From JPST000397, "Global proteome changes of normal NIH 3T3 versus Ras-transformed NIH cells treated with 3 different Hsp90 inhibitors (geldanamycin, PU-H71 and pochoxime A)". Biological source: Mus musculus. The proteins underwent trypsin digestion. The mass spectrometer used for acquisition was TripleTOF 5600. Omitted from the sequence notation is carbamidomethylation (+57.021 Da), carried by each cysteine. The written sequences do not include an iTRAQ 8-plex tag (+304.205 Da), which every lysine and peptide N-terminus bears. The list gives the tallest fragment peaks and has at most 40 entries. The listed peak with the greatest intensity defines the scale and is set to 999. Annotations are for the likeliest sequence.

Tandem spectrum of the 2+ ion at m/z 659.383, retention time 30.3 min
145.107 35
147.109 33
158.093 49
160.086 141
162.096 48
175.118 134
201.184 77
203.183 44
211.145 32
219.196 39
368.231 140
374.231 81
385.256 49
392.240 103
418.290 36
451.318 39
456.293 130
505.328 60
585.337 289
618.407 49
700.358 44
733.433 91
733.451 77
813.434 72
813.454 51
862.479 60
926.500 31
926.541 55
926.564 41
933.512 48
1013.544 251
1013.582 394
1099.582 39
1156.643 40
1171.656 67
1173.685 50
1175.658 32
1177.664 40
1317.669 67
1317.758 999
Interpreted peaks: 175.118 -> y1; 385.256 -> y3; 456.293 -> y4; 585.337 -> y5; 700.358 -> y6; 813.454 -> y7; 926.541 -> y8; 392.240 -> b1; 505.328 -> b2; 618.407 -> b3; 733.433 -> b4; 862.479 -> b5; 933.512 -> b6; 158.093 -> y1-NH3; 368.231 -> y3-NH3; 1317.758 -> parent
First choice: SILDEAPLR
Estimated probability: 99%
Chemical formula: C51[13C]7H100N15[15N]O18
Theoretical neutral mass: 1316.7607 Da
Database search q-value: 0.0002
Organism: Mus musculus
Order not shown by the fragments: P7-L8